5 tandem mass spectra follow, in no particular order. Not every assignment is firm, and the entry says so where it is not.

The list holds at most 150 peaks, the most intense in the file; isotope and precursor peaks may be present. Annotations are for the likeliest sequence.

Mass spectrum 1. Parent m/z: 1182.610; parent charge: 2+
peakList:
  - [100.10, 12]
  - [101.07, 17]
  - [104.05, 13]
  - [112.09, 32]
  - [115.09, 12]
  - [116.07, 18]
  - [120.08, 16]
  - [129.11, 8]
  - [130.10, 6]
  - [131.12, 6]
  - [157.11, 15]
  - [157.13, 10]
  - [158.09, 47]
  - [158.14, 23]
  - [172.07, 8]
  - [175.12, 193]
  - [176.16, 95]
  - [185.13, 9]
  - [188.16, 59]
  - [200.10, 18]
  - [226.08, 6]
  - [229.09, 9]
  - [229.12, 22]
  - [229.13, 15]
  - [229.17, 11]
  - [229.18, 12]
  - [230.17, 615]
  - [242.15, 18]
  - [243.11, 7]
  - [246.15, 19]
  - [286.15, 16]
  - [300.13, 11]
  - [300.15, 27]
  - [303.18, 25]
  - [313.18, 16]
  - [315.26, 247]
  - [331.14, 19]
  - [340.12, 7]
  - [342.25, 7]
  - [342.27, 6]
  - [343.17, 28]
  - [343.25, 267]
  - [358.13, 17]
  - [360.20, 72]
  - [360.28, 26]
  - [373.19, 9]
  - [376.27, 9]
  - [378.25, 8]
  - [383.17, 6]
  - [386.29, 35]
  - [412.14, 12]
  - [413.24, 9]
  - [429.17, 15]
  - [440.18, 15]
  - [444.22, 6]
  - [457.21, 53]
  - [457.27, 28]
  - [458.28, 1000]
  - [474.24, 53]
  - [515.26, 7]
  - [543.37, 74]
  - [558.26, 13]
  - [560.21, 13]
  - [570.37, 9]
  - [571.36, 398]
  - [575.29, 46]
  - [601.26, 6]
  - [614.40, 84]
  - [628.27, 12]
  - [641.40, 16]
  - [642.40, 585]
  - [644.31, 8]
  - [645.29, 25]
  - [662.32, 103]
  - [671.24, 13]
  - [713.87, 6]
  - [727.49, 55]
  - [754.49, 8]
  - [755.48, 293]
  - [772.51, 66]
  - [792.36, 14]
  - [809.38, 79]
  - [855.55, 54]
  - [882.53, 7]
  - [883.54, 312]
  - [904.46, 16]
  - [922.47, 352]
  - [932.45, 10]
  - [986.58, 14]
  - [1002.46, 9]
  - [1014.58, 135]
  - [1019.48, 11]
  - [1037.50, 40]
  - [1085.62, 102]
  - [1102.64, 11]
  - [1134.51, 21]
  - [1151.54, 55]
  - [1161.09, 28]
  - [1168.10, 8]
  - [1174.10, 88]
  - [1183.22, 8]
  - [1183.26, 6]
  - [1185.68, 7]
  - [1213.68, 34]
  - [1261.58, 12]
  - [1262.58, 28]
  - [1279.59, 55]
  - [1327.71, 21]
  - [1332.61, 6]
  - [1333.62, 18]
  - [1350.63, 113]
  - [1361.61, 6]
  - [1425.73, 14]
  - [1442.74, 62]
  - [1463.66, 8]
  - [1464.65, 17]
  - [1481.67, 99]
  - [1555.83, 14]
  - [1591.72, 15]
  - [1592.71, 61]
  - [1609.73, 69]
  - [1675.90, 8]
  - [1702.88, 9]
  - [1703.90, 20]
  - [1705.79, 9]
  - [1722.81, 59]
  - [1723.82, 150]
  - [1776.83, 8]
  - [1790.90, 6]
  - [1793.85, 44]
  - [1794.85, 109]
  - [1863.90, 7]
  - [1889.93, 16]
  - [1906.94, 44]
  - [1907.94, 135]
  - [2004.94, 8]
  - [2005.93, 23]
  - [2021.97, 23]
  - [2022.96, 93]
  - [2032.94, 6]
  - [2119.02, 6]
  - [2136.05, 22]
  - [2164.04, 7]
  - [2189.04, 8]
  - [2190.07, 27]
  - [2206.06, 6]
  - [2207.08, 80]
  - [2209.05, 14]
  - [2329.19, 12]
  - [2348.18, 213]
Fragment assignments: nothing assigned
Candidate peptides: not identified

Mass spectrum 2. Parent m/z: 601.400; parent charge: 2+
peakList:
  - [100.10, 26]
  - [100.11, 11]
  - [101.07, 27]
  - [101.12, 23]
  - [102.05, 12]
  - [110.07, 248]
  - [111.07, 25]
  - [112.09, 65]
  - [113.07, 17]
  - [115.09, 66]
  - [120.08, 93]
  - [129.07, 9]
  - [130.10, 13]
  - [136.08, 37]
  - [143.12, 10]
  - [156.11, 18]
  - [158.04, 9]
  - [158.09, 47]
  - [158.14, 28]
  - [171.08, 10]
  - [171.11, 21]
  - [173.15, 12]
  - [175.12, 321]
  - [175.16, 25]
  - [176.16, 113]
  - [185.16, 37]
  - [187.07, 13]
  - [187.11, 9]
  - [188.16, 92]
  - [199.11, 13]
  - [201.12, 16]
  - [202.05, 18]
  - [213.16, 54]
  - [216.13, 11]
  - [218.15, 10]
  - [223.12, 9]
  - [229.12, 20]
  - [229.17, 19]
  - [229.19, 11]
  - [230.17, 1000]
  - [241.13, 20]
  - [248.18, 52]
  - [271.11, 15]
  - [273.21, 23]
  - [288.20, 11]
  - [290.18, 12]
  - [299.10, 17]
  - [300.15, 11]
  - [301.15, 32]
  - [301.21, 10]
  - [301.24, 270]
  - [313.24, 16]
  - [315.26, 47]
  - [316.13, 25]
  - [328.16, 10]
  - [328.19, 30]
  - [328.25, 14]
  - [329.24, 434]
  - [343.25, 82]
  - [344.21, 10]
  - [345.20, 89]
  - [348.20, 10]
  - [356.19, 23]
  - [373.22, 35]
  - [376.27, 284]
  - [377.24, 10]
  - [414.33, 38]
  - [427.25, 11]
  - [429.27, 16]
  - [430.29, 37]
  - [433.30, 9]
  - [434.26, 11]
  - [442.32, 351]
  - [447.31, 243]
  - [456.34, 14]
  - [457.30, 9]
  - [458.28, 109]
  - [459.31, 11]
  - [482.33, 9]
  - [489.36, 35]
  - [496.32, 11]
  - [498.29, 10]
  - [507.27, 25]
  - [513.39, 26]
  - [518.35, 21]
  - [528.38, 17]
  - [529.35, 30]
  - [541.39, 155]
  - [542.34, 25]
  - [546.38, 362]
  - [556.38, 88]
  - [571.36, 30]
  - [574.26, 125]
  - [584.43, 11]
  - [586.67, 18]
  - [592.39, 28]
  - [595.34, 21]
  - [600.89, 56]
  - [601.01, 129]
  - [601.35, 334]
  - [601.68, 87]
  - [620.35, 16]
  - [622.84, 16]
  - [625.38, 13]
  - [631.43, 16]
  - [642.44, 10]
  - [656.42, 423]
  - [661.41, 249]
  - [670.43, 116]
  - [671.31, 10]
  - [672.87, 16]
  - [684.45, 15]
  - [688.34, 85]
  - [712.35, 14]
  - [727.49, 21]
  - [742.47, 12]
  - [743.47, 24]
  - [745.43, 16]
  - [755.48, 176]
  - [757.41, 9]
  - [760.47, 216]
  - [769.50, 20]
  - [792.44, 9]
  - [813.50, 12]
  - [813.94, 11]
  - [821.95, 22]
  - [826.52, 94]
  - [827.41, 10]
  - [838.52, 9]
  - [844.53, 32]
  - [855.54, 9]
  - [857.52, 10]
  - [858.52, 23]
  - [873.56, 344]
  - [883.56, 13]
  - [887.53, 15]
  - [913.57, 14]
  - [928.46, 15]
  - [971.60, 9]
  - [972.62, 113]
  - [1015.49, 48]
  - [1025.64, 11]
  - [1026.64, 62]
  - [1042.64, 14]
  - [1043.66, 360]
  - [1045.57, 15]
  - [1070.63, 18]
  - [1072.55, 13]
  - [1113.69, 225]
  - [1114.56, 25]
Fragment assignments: 376.27: y1, 447.31: y2, 546.38: y3, 661.41: y4, 760.47: y5, 873.56: y6, 329.24: b1, 442.32: b2, 541.39: b3, 656.42: b4, 755.48: b5, 826.52: b6, 430.29: y2-NH3, 529.35: y3-NH3, 742.47: y5-H2O, 855.54: y6-H2O, 301.24: a1, 414.33: a2, 513.39: a3, 727.49: a5, 592.39: precursor-H2O++, 143.12: int VA-CO, 171.11: int VA, 185.16: int LV-CO, 213.16: int LV, 328.19: int LVD, 427.25: int LVDV, 230.17: tag ion
Candidate peptides:
1. (tmt)-VLVDVAK(tmt), probability 90%

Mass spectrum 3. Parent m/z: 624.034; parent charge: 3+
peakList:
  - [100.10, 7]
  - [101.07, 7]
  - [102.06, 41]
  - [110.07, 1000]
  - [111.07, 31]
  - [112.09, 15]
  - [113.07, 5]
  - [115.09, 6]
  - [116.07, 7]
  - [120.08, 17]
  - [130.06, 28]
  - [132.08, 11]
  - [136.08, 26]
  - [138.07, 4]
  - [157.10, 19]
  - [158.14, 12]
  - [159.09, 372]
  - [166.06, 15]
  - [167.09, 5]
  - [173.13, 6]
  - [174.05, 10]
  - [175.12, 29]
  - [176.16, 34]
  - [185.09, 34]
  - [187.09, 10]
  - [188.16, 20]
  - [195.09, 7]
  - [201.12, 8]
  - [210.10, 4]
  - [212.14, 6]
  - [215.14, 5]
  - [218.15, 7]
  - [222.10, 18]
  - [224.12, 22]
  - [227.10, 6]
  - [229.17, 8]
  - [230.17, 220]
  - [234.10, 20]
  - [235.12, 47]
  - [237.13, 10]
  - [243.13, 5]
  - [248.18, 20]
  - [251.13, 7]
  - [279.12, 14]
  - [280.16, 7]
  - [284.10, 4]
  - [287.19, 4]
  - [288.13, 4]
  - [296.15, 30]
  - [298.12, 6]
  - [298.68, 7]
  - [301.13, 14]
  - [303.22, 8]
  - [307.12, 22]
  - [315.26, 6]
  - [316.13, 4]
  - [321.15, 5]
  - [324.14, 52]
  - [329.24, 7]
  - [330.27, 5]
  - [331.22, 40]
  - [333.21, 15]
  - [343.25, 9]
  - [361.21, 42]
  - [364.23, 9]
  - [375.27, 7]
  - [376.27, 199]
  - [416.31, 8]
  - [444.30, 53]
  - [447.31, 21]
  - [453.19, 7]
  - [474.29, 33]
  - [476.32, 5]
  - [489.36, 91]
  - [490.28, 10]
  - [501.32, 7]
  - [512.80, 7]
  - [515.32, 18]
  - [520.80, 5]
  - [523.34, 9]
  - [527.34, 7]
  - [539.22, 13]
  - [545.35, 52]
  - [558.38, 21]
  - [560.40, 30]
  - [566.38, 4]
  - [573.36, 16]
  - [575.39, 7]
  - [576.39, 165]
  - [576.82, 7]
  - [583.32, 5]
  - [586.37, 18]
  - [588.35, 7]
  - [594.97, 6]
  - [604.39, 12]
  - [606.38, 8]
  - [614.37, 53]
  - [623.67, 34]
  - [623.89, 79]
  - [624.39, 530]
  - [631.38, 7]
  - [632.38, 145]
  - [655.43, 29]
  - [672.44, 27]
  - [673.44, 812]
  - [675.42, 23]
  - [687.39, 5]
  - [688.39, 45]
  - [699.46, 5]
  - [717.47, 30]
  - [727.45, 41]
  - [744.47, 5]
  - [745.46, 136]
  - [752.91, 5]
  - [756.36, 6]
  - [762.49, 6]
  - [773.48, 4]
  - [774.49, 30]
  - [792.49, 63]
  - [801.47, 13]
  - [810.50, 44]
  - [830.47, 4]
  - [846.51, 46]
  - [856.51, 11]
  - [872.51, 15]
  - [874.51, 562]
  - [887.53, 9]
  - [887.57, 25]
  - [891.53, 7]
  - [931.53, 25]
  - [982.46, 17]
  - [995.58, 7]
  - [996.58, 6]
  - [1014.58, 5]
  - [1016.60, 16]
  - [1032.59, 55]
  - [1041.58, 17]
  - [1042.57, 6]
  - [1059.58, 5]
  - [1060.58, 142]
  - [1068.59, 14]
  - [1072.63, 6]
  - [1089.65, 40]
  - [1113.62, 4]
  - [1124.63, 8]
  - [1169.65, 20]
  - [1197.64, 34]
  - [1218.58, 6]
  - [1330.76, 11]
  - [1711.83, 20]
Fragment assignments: 376.27: y1, 489.36: y2, 576.39: y3, 673.44: y4, 810.50: y5, 331.22: b1, 444.30: b2, 545.35: b3, 632.38: b4, 745.46: b5, 874.51: b6, 1060.58: b7, 1197.64: b8, 558.38: y3-H2O, 655.43: y4-H2O, 792.49: y5-H2O, 490.28: y6-NH3++, 527.34: b3-H2O, 614.37: b4-H2O, 727.45: b5-H2O, 1042.57: b7-H2O, 303.22: a1, 416.31: a2, 604.39: a4, 717.47: a5, 846.51: a6, 1032.59: a7, 1169.65: a8, 157.10: int PS-CO, 173.13: int SI-CO, 185.09: int PS, 201.12: int SI, 215.14: int IT, 235.12: int HP, 243.13: int IE, 288.13: int EW-CO, 296.15: int WH-CO, 298.12: int EW-H2O, 316.13: int EW, 324.14: int WH, 453.19: int EWH, 102.06: imm(E), 110.07: imm(H), 159.09: imm(W), 230.17: tag ion, 111.07: imm(H) 13C
Candidate peptides:
1. (tmt)-TITSIEWHPSIK(tmt), probability 99%

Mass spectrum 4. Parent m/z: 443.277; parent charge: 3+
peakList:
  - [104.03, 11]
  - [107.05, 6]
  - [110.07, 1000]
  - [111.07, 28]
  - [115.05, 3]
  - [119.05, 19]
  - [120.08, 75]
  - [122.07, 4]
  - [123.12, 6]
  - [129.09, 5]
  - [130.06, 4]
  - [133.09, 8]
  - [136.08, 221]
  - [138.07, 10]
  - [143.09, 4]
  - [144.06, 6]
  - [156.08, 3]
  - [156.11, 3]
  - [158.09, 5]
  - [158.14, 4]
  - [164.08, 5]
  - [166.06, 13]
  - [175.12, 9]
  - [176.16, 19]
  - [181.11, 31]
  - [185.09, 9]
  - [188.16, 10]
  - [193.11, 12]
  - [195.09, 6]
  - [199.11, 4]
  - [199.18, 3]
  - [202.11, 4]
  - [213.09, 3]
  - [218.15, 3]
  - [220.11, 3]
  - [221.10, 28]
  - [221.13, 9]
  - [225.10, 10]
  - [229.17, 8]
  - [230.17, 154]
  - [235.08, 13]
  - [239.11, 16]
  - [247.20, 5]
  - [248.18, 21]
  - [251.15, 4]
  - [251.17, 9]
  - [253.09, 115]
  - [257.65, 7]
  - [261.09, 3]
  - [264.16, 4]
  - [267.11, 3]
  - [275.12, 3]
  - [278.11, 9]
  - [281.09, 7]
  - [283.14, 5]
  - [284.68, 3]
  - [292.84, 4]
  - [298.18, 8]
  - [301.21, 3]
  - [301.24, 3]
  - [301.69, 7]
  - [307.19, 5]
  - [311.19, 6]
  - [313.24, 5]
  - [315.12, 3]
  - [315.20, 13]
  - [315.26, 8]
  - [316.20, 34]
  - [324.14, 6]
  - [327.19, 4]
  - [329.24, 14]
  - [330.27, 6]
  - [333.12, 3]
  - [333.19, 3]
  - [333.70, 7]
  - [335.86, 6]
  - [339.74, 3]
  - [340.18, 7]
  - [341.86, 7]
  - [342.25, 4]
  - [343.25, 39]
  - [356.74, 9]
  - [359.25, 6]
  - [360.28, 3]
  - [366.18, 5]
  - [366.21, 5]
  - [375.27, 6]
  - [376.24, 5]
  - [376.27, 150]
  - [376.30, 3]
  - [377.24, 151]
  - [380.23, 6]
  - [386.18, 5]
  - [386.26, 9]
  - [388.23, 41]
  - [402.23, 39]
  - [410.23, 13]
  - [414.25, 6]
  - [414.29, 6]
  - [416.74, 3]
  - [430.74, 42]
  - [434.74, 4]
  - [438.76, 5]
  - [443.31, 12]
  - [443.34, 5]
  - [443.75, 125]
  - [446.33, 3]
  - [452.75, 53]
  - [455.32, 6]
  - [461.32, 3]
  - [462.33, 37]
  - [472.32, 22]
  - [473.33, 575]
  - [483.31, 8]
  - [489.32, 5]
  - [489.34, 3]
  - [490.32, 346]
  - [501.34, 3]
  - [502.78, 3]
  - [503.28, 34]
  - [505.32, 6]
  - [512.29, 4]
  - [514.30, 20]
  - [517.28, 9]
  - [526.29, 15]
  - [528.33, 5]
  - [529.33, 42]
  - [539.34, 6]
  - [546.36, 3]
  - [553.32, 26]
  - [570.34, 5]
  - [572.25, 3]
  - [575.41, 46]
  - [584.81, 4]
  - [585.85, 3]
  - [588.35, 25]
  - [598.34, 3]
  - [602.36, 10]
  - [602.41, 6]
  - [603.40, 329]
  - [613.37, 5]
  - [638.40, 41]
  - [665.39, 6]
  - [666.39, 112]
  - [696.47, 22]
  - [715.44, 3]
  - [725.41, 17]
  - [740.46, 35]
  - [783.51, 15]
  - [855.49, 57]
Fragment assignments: 376.27: y1, 473.33: y2, 588.35: y3, 725.41: y4, 377.24: b1, 490.32: b2, 603.40: b3, 740.46: b4, 855.49: b5, 359.25: y1-NH3, 455.32: y2-H2O, 570.34: y3-H2O, 462.33: a2, 575.41: a3, 185.09: int DP-CO, 213.09: int DP, 225.10: int HD-CO, 251.15: int IH, 253.09: int HD, 366.18: int IHD, 110.07: imm(H), 120.08: imm(F), 230.17: tag ion, 111.07: imm(H) 13C
Candidate peptides:
1. (tmt)-FLIHDPK(tmt), probability 95%

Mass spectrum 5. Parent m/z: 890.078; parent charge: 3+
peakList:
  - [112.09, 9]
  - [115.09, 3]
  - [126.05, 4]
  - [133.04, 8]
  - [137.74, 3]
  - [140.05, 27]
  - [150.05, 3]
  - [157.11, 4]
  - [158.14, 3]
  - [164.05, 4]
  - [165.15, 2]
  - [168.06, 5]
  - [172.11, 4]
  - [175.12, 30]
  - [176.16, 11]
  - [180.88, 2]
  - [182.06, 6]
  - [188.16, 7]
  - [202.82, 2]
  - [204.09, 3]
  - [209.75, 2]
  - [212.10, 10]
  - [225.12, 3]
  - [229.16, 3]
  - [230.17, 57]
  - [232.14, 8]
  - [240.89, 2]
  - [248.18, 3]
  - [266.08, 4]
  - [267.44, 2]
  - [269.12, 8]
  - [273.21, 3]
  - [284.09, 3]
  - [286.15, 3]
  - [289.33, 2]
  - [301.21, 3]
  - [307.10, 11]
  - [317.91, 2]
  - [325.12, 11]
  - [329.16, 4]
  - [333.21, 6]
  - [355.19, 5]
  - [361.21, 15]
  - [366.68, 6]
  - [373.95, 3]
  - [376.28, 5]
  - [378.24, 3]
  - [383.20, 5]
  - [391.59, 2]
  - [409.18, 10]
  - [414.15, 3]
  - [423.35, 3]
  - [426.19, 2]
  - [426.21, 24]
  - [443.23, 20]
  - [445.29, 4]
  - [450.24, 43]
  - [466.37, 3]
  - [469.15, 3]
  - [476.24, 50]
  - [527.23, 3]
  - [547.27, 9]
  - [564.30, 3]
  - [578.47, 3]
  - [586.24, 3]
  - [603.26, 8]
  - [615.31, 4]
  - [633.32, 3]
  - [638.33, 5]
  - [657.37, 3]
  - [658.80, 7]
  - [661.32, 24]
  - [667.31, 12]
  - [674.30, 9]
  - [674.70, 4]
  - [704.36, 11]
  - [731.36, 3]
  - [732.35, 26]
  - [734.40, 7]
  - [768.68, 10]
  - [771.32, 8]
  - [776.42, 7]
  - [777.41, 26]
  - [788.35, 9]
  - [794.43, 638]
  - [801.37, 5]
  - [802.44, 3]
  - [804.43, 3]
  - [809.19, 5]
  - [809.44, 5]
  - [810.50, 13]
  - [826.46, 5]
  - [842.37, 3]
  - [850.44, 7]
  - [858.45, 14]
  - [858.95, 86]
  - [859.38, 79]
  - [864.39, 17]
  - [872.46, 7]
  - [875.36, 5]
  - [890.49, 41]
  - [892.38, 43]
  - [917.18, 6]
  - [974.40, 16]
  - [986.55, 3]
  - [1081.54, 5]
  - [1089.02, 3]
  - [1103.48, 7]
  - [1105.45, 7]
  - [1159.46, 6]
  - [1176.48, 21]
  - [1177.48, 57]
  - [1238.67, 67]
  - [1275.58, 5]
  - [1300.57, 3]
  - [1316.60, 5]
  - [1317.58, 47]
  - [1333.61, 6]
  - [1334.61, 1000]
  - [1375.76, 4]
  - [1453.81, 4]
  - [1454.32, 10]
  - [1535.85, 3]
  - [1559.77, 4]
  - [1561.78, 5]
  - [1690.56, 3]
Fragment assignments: nothing assigned
Candidate peptides: no peptide assigned

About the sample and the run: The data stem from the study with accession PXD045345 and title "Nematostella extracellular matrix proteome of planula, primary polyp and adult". The sample was taken from Nematostella vectensis. The digesting enzyme was trypsin. The instrument in this experiment was Q Exactive.